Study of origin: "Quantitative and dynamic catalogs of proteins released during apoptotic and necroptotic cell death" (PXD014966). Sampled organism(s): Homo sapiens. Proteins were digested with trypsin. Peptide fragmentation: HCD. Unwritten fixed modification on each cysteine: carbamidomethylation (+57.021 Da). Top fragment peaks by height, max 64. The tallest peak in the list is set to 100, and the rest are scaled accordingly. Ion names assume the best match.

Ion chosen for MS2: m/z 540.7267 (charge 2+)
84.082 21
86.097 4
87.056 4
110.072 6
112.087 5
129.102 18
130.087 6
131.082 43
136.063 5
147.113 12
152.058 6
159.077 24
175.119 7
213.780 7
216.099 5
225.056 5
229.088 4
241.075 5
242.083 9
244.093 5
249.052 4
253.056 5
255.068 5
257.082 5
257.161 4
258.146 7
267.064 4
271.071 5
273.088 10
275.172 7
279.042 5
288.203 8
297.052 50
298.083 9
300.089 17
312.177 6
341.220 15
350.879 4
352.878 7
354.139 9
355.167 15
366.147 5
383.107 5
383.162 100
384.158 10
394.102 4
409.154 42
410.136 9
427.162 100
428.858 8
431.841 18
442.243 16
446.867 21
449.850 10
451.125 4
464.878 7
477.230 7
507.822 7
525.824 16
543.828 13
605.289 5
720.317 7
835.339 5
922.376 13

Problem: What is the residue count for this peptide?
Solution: Length: 10 residues.

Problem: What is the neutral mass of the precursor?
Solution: 1079.439 Da, found by subtracting 1.00728 from the m/z and multiplying the difference by 2.

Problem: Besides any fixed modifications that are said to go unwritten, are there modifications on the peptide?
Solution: No, none.

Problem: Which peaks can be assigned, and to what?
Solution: y1 +K at 147.11 | y2 +Q at 275.17 | y4 +SD at 477.23 | y5 +Q at 605.29 | y6 +D at 720.32 | y7 +D at 835.34 | y8 +S at 922.38 | b2 +SA at 159.08 | y1-H2O at 129.10 | y1-NH3 at 130.09 | y2-H2O at 257.16 | y2-NH3 at 258.15 | a2 at 131.08 | immonium K-NH3 at 84.08

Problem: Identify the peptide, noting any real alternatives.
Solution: SASDDQSDQK
Est. probability: 99%

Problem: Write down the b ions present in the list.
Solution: b2.

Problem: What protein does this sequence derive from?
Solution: Prolyl 4-hydroxylase subunit alpha-1 (P4HA1, P13674), residues 261 to 270.

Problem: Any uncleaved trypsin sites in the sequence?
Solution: Count: 0.